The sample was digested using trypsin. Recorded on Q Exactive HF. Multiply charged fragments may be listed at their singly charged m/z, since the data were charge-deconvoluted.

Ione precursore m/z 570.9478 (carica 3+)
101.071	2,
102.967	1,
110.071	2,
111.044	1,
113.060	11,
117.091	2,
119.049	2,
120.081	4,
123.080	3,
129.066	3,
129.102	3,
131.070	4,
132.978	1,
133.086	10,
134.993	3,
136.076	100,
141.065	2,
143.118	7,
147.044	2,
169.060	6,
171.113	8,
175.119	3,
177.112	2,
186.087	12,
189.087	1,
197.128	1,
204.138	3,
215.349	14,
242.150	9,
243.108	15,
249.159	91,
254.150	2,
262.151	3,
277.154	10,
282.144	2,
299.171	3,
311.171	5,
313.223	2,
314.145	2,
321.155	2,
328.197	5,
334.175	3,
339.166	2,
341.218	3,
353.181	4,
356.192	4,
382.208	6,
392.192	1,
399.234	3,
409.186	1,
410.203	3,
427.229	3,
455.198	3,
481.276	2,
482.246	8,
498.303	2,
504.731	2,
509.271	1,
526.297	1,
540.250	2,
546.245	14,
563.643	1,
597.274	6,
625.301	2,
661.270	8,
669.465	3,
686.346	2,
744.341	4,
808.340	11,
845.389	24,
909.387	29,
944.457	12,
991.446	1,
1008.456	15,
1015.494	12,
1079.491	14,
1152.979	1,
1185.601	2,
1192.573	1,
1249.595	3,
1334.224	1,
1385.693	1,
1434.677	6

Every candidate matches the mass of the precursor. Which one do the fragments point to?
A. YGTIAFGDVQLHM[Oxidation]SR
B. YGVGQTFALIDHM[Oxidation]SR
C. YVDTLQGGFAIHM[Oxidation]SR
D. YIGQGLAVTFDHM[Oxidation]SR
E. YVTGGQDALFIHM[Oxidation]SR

The answer is YIGQGLAVTFDHM[Oxidation]SR, option D.

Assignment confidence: confident, 99%
Interpreted peaks: Q immonium at 101.071, H immonium at 110.071, F immonium at 120.081, Y immonium at 136.076, int(IG-CO) at 143.118, int(IG) at 171.113, y1 at 175.119, int(GQ) at 186.087, int(GLA) at 242.150, int(GQG) at 243.108, a2 at 249.159, y2 at 262.151, b2 at 277.154, int(IGQ) at 299.171, b3 at 334.175, int(GLAV) at 341.218, int(IGQG) at 356.192, y3 at 409.186, y7²⁺ at 455.198, y4-CH4SO at 482.246, y8²⁺ at 504.731, y9²⁺ at 540.250, y4 at 546.245, y5-CH4SO at 597.274, y11²⁺ at 625.301, y5 at 661.270, b7-NH3 at 686.346, y6-CH4SO at 744.341, y6 at 808.340, y7-CH4SO at 845.389, y7 at 909.387, y8-CH4SO at 944.457, y8 at 1008.456, y9-CH4SO at 1015.494, y9 at 1079.491, y11-CH4SO at 1185.601, y10 at 1192.573, y11 at 1249.595, y13 at 1434.677